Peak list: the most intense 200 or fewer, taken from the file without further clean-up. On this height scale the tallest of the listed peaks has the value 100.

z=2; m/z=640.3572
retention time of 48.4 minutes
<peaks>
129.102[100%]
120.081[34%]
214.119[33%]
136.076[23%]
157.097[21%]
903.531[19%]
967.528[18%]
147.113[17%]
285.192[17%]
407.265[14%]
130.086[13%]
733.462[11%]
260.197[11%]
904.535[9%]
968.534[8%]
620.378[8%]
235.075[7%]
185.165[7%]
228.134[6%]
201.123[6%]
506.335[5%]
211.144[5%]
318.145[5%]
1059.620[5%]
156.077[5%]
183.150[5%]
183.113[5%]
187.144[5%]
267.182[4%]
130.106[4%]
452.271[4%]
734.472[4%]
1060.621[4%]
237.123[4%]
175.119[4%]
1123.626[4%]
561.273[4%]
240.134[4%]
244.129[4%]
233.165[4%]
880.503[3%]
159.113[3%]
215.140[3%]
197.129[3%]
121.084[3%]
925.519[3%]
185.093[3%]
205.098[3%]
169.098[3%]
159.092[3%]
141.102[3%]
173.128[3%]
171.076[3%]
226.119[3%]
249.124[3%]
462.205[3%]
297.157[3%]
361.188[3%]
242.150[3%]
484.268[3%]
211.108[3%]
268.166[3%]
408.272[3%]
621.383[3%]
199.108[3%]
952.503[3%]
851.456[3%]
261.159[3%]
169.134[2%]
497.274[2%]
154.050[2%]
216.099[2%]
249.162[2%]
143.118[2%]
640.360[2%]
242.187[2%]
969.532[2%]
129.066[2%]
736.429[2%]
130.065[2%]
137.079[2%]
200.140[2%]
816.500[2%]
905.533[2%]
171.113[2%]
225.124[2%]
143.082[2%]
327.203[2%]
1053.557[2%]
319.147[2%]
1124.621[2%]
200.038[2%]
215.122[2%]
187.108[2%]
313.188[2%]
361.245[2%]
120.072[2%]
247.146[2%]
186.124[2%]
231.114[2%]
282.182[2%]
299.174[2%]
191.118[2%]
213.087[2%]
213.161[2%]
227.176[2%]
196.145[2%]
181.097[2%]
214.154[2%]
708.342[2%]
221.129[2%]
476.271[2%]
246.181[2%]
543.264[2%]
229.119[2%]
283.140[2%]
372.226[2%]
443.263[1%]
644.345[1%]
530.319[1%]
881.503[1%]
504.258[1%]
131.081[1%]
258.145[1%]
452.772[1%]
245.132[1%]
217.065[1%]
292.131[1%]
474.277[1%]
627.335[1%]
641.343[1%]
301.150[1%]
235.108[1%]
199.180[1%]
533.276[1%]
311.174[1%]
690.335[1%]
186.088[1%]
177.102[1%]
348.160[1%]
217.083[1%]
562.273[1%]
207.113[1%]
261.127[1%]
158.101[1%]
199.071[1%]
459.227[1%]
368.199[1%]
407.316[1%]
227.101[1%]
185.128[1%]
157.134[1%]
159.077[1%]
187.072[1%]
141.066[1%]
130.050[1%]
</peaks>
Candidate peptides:
- GVGVSM(ox)LNVFLK, almost certain
Mods: oxidation on M6; Molecular formula: C58H98N14O16S; Calculated monoisotopic mass: 1278.7006 Da; Error: -0.6 ppm; Explained intensity: 64%; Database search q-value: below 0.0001; From protein: Cytochrome c oxidase subunit 6A1, mitochondrial (Cox6a1, P43024); Measured neutral mass: 1278.700 Da
Fragment assignments:
120.081 → imm(F)
121.084 → imm(F) M+1
129.102 → a2
130.086 → y1-NH3
147.113 → y1
157.097 → b2
158.101 → b2 M+1
159.113 → int(VS-CO)
169.098 → int(VS-H2O)
186.124 → a3
187.108 → int(VS)
200.140 → int(LN-CO)
214.119 → b3
215.122 → b3 M+1
217.065 → int(SM(ox)-H2O)
226.119 → int(GVS-H2O)
228.134 → int(LN)
233.165 → int(FL-CO)
235.075 → int(SM(ox))
242.187 → y2-H2O
244.129 → int(GVS)
245.132 → int(GVS) M+1
247.146 → int(VF)
260.197 → y2
261.127 → int(M(ox)L)
261.159 → int(FL)
285.192 → a4
313.188 → b4
327.203 → int(LNV)
348.160 → int(SM(ox)L)
361.188 → int(NVF)
407.265 → y3
408.272 → y3 M+1
452.271 → y8-CH4SO++
452.772 → y8-CH4SO++ M+1
462.205 → int(SM(ox)LN)
484.268 → y8++
506.335 → y4
620.378 → y5
621.383 → y5 M+1
640.360 → precursor++
733.462 → y6
734.472 → y6 M+1
816.500 → y7-CH4SO
880.503 → y7
881.503 → y7 M+1
903.531 → y8-CH4SO
904.535 → y8-CH4SO M+1
905.533 → y8-CH4SO M+2
967.528 → y8
968.534 → y8 M+1
969.532 → y8 M+2
1059.620 → y10-CH4SO
1060.621 → y10-CH4SO M+1
1123.626 → y10
1124.621 → y10 M+1

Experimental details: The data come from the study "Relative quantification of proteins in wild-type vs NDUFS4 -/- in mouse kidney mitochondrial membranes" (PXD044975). The analysed material came from Mus musculus. Conditions of this sample: material: kidney mitochondrial membranes; genotype: wild type; health: healthy; time: age 4-5 weeks. Proteolysis was carried out with trypsin. Instrument: Q Exactive HF, HCD.